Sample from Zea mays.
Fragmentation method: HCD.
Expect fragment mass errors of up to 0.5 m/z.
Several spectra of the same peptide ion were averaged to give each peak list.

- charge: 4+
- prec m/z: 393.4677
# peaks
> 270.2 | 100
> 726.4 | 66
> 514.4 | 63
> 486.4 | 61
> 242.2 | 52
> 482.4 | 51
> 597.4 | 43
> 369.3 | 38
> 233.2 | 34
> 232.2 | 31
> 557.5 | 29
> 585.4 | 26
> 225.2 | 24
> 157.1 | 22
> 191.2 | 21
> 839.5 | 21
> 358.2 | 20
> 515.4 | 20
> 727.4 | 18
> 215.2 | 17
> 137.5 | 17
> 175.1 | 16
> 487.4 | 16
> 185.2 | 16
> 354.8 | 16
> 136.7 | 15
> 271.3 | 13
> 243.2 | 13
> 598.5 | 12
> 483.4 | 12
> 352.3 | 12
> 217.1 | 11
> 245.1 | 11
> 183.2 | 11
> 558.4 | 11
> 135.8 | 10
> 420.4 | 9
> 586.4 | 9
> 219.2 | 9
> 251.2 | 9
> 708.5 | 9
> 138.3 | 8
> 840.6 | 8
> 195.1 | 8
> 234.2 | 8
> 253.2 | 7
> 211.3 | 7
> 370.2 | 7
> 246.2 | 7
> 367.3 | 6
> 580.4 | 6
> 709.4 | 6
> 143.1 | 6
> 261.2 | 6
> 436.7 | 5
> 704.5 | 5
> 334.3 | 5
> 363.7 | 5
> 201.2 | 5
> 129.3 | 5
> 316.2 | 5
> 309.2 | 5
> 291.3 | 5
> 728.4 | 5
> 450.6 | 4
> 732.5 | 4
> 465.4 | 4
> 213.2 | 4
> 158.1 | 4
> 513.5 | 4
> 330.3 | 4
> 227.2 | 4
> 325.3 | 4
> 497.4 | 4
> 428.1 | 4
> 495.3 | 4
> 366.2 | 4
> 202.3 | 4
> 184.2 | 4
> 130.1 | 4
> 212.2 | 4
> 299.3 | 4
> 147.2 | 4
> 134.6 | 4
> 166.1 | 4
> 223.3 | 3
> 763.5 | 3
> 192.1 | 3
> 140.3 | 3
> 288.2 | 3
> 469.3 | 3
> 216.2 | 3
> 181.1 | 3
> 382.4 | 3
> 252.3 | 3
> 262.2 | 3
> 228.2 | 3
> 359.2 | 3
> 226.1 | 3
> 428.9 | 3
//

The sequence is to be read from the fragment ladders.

The neutral mass is 1569.842 Da for the 4+ precursor at m/z 393.4677.

y series (read from the C-terminus; start 19.018, water plus a proton):
y1 175.1: +156.1 = R
y2 232.2: +57.1 = G
y3 369.3: +137.1 = H
y4 482.4: +113.1 = L/I
y5 597.4: +115.0 = D
y6 726.4: +129.0 = E
y7 839.5: +113.1 = L/I
Remaining mass between the last y ion and MH+: 731.3 = a gap that this step does not resolve

We read the b series from the N-terminus, starting from a proton (1.007):
b2 270.2: +269.2 = a gap, perhaps L/I + R
b3 367.3: +97.1 = P
b4 514.4: +147.1 = F
b5 585.4: +71.0 = A
b6 732.5: +147.1 = F

So far the sequence reads (269.2 Da)PFAFLEDLHGR, with masses in place of the unread parts. Leu and Ile weigh the same, so both are written L.

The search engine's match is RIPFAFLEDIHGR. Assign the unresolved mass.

- RI: calculated 269.185, observed 269.2
Its calculated mass is 1569.842 Da, and the precursor gives 1569.842.

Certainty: very strong, 99%
Annotated peaks:
y1 +R	175.1
y2 +G	232.2
y3 +H	369.3
y3(2+)	185.2
y4 +I	482.4
y5 +D	597.4
y6 +E	726.4
y7 +L	839.5
y7(2+)	420.4
b2 +RI	270.2
b2(2+)	135.8
b3 +P	367.3
b4 +F	514.4
b5 +A	585.4
b6 +F	732.5
y2-17	215.2
y3-17	352.3
y4-17	465.4
y5-17	580.4
y6-18(2+)	354.8
b2-17	253.2
b4-17	497.4
a2	242.2
a4	486.4
a5	557.5
y3 M+1	370.2
y4 M+1	483.4
b4 M+1	515.4
b5 M+1	586.4
y5 M+1	598.5
y6 M+1	727.4
y7 M+1	840.6